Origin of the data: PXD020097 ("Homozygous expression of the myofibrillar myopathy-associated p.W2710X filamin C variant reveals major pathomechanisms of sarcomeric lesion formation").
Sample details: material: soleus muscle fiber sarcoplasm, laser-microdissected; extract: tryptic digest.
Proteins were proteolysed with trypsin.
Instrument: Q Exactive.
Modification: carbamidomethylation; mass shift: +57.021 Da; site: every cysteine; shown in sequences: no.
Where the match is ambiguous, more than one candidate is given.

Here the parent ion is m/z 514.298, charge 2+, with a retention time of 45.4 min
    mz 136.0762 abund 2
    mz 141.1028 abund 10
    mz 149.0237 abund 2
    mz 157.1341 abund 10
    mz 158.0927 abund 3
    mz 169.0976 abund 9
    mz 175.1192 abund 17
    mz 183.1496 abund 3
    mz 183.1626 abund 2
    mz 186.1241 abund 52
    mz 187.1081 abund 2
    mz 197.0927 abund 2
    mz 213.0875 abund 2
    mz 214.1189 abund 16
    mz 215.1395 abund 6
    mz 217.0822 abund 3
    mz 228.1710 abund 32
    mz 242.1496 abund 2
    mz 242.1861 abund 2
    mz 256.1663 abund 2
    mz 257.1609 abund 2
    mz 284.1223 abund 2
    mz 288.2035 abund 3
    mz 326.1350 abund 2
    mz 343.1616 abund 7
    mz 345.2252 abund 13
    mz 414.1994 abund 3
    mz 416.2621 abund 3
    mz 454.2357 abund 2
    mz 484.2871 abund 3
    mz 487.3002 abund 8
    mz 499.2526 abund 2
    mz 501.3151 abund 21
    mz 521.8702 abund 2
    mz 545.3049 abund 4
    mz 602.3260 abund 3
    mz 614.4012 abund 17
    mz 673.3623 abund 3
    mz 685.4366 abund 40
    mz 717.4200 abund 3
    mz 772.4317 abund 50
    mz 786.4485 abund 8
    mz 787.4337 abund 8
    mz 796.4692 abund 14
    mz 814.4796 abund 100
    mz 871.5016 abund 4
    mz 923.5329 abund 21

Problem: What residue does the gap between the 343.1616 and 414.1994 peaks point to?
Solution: The match is alanine (A): gap 71.0378, residue mass 71.0371.

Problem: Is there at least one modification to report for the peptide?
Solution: Yes, specifically formylation on K6.

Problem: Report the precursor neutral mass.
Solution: 1026.581 Da, i.e. (m/z − 1.00728) × 2.

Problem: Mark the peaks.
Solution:
175.12: y1
288.20: y2
345.23: y3
501.32: y4
614.40: y5
685.44: y6
814.48: y7
214.12: b2
343.16: b3
414.20: b4
158.09: y1-NH3
484.29: y4-NH3
796.47: y7-H2O
197.09: b2-NH3
326.14: b3-NH3
186.12: a2

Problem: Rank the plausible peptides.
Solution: NVEAIK[+27.9949]GLR (0.90)

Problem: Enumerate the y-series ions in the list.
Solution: y1, y2, y3, y4, y5, y6 and y7.

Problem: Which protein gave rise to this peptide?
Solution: Myosin-1 (Myh1, Q5SX40), residues 1840 to 1848.